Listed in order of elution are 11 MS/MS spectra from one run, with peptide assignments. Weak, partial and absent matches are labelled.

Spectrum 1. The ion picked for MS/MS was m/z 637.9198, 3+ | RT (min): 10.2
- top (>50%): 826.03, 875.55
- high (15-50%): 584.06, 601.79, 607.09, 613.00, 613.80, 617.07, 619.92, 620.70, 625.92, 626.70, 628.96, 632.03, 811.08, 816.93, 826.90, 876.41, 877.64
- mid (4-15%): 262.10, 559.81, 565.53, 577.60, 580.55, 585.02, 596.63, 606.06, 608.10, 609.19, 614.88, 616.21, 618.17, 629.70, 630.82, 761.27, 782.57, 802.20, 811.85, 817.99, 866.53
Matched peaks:
mz,ion
782.57,y16++
826.03,y17++
262.10,b2
761.27,b15++
811.08,b16++
875.55,b17++
584.06,b17+++
613.00,b18+++
816.93,y17-H2O++
629.70,b12-H2O++
866.53,b17-H2O++
632.03,precursor-H2O+++
Candidate: TC[Carbamidomethyl]SSM[Oxidation]TSHGSSHTSGVESG
Confidence: highly likely, 90%
Error: +0.3 ppm
Measured neutral mass: 1910.738 Da

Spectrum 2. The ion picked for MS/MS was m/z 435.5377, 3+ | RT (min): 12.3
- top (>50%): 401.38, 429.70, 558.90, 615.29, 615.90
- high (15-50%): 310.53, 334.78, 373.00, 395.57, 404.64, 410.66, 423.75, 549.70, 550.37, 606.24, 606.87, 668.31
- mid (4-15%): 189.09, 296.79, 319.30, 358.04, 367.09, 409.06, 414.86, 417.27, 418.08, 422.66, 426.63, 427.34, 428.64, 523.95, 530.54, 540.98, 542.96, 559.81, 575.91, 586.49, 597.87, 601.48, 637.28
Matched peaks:
mz,ion
189.09,y2
668.31,y7
334.78,y7++
575.91,y12++
637.28,b7
319.30,b7++
558.90,b12++
373.00,b12+++
615.29,b13++
549.70,b12-H2O++
606.24,b13-H2O++
429.70,precursor-H2O+++
Candidate: GPSHSGNPSHGTLG
Confidence: highly likely, 85%
Other possibilities: something else (less likely, 15%)
Error: +0.6 ppm
Measured neutral mass: 1303.591 Da

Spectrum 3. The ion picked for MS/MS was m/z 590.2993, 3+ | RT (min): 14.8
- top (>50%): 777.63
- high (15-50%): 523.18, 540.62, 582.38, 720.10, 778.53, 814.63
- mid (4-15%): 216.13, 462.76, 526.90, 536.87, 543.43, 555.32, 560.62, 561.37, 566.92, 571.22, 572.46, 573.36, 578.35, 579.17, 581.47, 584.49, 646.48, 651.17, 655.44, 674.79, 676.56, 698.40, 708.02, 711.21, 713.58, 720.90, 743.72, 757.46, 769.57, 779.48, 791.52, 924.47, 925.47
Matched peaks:
mz,ion
924.47,y8
655.44,y11++
720.10,y12++
777.63,y13++
216.13,b2
523.18,b13+++
462.76,y8++ or b8-H2O++
561.37,y14+++ or a5
584.49,precursor-H2O+++
925.47,y8 iso1
Candidate: SKDEEQKPQQRPDLA
Confidence: highly likely, 90%
Error: +0.5 ppm
Measured neutral mass: 1767.876 Da

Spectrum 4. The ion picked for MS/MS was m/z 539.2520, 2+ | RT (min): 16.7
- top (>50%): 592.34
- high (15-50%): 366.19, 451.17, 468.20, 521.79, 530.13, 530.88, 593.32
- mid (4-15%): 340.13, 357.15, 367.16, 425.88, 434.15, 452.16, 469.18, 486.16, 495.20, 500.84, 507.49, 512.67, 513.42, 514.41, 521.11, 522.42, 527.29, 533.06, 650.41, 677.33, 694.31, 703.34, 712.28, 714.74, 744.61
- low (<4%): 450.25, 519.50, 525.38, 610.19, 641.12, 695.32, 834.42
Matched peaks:
mz,ion
366.19,y3
495.20,y4
592.34,y5
834.42,y7
486.16,b4
712.28,b6
703.34,y6-NH3
340.13,b3-H2O
468.20,b4-H2O
694.31,b6-H2O
530.13,precursor-H2O++
367.16,y3 iso1
593.32,y5 iso1
Candidate: ENNQPEPLH
Confidence: almost certain, 99%
Error: +0.7 ppm
Measured neutral mass: 1076.489 Da

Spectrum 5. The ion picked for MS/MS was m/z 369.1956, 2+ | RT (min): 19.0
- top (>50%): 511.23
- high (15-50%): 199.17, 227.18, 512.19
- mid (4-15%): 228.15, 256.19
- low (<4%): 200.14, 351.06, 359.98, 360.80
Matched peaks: no assignments
Candidate: no confident match
Measured neutral mass: 736.377 Da

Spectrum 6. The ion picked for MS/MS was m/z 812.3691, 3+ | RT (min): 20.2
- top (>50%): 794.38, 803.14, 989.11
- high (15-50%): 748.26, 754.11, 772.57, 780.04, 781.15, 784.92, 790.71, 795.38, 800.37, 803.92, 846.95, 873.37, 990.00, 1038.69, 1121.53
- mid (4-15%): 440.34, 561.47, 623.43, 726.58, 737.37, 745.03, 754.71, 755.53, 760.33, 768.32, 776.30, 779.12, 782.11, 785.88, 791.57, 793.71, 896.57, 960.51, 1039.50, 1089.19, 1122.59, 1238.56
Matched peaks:
mz,ion
776.30,y6
873.37,y7
623.43,y10++
846.95,y14++
896.57,y15++
960.51,y16++
989.11,y17++
1038.69,y18++
1089.19,y19++
726.58,y19+++
760.33,y20+++
779.12,y21+++
440.34,b5-H2O
772.57,b15-H2O++
1121.53,b21-H2O++
754.11,b21+++ or y20-H2O+++
Candidate: VGTTVGQVC[Carbamidomethyl]ATDKDEPDTM[Oxidation]HTR isolated at M+1
Confidence: more likely than not, 80%
Other possibilities: VGTTVGQ[Deamidated]VC[Carbamidomethyl]ATDKDEPDTM[Oxidation]HTR (less likely, 10%); something else (less likely, 10%)
The extra dalton could be deamidation or an isotope peak.
Measured neutral mass: 2434.085 Da (M+1 peak)

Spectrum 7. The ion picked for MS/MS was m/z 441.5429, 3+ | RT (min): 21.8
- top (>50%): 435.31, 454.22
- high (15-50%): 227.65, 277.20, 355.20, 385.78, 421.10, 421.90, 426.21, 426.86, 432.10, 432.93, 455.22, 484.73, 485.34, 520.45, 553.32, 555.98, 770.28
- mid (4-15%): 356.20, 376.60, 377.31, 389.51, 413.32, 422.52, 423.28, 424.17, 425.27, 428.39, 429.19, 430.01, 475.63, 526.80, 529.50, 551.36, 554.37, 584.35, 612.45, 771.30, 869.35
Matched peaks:
mz,ion
355.20,y3
454.22,y4
227.65,y4++
553.32,y5
277.20,y5++
770.28,b7
385.78,b7++
869.35,b8
435.31,b8++
484.73,b9++
520.45,b10++
426.21,b8-H2O++
455.22,y4 iso1
554.37,y5 iso1
771.30,b7 iso1
Candidate: FHDPDSAVVAQH
Confidence: almost certain, 99%
Error: +1.3 ppm
Measured neutral mass: 1321.607 Da

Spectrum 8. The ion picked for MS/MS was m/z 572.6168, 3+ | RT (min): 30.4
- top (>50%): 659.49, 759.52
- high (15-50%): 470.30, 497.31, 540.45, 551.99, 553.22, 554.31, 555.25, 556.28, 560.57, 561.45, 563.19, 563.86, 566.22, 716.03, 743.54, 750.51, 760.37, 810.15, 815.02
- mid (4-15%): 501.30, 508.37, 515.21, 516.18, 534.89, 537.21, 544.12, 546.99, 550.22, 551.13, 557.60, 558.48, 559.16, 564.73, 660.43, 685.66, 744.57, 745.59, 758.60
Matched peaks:
mz,ion
470.30,y4
743.54,y7
659.49,y13++
716.03,y14++
759.52,y15++
810.15,y16++
744.57,y7 iso1
Candidate: PTSLPSGDAFSSVGTHR
Confidence: highly likely, 90%
Error: +0.6 ppm
Measured neutral mass: 1714.829 Da

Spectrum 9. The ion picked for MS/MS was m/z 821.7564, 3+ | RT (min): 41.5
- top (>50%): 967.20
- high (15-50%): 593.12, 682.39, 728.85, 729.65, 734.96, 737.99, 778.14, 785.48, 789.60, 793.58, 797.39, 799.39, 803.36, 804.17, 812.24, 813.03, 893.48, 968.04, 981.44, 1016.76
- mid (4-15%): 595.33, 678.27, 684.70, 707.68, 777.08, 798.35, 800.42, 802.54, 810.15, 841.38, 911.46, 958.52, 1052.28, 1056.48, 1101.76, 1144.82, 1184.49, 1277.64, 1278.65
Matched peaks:
mz,ion
595.33,y4
682.39,y5
797.39,y6
981.44,y8
967.20,y17++
1016.76,y18++
678.27,y18+++
1052.28,y19++
1101.76,y20++
734.96,y20+++
777.08,b15++
1144.82,b21++
893.48,y7-NH3
728.85,y20-H2O+++
798.35,y6 iso1
Candidate: MEVAVPVKQEAEGLALDSPWHR isolated at M+1
Confidence: almost certain, 99%
Measured neutral mass: 2462.247 Da (M+1 peak)

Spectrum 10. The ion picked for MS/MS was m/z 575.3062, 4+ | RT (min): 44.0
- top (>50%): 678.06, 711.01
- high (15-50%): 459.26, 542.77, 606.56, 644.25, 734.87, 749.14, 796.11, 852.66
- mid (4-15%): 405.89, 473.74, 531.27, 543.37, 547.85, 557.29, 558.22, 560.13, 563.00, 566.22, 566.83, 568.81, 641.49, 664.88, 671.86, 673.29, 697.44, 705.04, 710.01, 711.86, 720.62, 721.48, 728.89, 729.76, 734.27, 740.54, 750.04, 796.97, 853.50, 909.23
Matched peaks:
mz,ion
459.26,y4
673.29,y6
405.89,y7++
641.49,y11++
710.01,y12++
473.74,y12+++
796.11,y14++
531.27,y14+++
852.66,y15++
568.81,y15+++
909.23,y16++
606.56,y16+++
644.25,y17+++
678.06,y18+++
711.01,y19+++
734.87,y20+++
557.29,y5-NH3
558.22,y5-NH3 iso1
Candidate: PAVTLLLGDHGWVEHVDNGIR
Confidence: almost certain, 99%
Error: +1.8 ppm
Measured neutral mass: 2297.196 Da

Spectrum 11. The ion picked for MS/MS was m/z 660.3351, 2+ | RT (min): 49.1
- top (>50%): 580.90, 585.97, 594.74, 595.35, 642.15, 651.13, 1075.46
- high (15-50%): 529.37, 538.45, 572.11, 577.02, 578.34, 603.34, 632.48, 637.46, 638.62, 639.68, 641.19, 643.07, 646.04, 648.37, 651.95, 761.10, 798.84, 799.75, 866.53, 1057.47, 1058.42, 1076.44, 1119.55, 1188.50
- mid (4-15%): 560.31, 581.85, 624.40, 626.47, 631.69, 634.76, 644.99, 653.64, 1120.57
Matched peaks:
mz,ion
1119.55,y10
560.31,y10++
572.11,b5
1075.46,b10
1188.50,b11
594.74,b11++
1057.47,b10-H2O
1058.42,b10-H2O iso1
1076.44,b10 iso1
1120.57,y10 iso1
Candidate: SISFHPSGDFIL
Confidence: highly likely, 85%
Other possibilities: something else (less likely, 15%)
Error: -0.1 ppm
Measured neutral mass: 1318.656 Da

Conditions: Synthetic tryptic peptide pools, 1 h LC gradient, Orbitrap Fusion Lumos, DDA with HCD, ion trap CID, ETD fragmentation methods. The sample: run type: standard; material: synthetic tryptic peptide pool. Fragmentation was carried out by CID. Fragments were measured at unit resolution, so match them within 0.5 m/z. No biological sample was used; the peptides were synthesised.